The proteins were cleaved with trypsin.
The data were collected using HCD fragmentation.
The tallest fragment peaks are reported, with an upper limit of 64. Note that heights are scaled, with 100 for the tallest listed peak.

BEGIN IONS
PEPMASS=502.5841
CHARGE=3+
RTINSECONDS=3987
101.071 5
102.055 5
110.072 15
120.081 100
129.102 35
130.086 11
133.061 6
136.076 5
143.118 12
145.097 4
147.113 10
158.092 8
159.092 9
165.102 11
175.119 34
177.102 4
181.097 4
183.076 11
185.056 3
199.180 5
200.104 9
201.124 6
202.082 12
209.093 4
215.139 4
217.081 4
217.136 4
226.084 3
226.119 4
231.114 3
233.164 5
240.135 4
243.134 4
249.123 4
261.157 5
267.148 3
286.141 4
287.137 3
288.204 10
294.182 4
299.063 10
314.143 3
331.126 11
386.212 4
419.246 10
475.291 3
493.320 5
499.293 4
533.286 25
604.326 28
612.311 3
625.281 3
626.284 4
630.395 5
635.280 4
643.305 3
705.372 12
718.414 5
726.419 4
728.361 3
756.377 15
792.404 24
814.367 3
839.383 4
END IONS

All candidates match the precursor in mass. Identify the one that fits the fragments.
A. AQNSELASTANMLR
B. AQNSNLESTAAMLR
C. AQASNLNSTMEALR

A fits best.

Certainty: very high, 99%
Matched peaks: [(101.071, "Imm-Q"), (102.055, "Imm-E"), (158.092, "y1-NH3"), (175.119, "y1"), (183.076, "b2-NH3"), (200.104, "b2"), (267.148, "y4++"), (287.137, "internal TAN"), (288.204, "y2"), (314.143, "b3"), (331.126, "internal NSE"), (419.246, "y3"), (533.286, "y4"), (604.326, "y5"), (626.284, "b6-NH3"), (643.305, "b6"), (705.372, "y6"), (792.404, "y7")]